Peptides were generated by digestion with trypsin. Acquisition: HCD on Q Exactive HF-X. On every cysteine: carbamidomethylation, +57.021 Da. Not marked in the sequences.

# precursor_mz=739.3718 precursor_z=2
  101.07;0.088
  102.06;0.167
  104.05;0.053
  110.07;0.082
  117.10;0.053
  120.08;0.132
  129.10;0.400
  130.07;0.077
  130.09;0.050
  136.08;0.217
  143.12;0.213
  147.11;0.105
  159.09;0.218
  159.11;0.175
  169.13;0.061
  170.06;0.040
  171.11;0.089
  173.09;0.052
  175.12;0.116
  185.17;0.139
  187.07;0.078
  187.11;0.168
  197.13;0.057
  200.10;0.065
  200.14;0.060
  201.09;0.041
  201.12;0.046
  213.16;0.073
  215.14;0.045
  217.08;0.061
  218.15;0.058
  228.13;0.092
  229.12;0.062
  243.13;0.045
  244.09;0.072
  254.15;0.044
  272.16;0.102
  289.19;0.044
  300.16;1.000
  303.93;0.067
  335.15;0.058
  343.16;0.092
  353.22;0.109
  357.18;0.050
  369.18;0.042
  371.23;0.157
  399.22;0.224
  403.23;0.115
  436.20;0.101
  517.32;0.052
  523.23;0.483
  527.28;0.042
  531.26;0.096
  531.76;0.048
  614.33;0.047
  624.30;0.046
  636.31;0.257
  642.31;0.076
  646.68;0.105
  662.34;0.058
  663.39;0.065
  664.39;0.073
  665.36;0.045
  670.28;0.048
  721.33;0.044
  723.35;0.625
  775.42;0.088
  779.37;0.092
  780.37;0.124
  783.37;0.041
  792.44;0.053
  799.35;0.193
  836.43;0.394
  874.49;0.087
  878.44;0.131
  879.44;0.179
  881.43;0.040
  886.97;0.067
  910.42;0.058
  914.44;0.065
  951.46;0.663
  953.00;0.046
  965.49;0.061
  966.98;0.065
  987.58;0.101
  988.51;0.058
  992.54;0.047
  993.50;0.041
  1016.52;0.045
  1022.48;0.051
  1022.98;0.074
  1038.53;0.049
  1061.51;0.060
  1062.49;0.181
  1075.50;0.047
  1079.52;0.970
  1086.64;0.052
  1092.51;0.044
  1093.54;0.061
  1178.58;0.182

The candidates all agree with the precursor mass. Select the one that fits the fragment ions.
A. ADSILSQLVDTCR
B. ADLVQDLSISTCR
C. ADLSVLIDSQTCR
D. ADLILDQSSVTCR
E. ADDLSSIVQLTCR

Answer: B
For the b and y ions, the match counts are 4 for A, 15 for B, 6 for C, 6 for D and 4 for E.

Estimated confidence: firm
Assignments: {"b3": 300.16, "y9": 1079.52, "y8": 951.46, "y6": 723.35, "y4": 523.23, "y7": 836.43, "y5": 636.31, "b4": 399.22, "y10": 1178.58, "y9-NH3": 1062.49, "a4": 371.23, "LV-CO internal": 185.17, "y1": 175.12, "a3": 272.16, "y3": 436.20, "y9-H2O^2": 531.26, "VQ internal": 228.13, "VQD internal": 343.16, "immonium Q": 101.07, "b2": 187.07, "b6": 642.31, "LV internal": 213.16, "QD internal": 244.09, "DL internal": 229.12, "y9-H2O": 1061.51, "VQ-CO internal": 200.14, "y2": 335.15, "QDL internal": 357.18, "LS internal": 201.12, "b6-H2O": 624.30, "b5": 527.28}